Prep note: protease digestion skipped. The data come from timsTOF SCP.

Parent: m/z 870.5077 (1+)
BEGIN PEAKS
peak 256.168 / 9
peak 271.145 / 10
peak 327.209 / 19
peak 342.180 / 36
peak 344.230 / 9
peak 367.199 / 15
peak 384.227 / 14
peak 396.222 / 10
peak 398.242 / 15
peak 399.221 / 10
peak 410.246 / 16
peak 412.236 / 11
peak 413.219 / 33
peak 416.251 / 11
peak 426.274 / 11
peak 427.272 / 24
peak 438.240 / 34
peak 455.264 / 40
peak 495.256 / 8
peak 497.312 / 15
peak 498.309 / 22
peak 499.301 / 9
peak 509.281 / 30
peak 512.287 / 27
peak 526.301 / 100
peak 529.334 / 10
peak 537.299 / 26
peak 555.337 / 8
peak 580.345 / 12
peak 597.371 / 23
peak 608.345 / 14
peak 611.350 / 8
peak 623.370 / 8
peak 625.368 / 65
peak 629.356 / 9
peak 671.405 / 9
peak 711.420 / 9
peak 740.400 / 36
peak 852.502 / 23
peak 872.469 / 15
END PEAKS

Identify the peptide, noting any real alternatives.
AQAALAVNI
Match confidence: 0.99
Alternatives: none in contention

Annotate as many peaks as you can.
526.301 = b6, 625.368 = b7, 455.264 = b5, 342.180 = b4, 438.240 = b5-NH3, 509.281 = b6-NH3, 427.272 = a5, 597.371 = a7, 852.502 = prec-H2O, 498.309 = a6, 327.209 = y3-H2O, 398.242 = y4-H2O, 384.227 = int QAAL, 608.345 = b7-NH3, 416.251 = y4, 271.145 = b3, 399.221 = y4-NH3, 529.334 = y5, 671.405 = y7, 256.168 = int AAL

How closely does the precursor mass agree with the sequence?
Theoretical m/z = 870.5043, thus error = +3.9 ppm.

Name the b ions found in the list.
b3, b4, b5, b6 and b7.

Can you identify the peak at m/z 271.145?
m/z: 271.145 | Ion: b3 | Description: the first 3 residues (AQA), charge 1+

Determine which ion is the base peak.
It is b6 at m/z 526.301: the first 6 residues (AQAALA), charge 1+.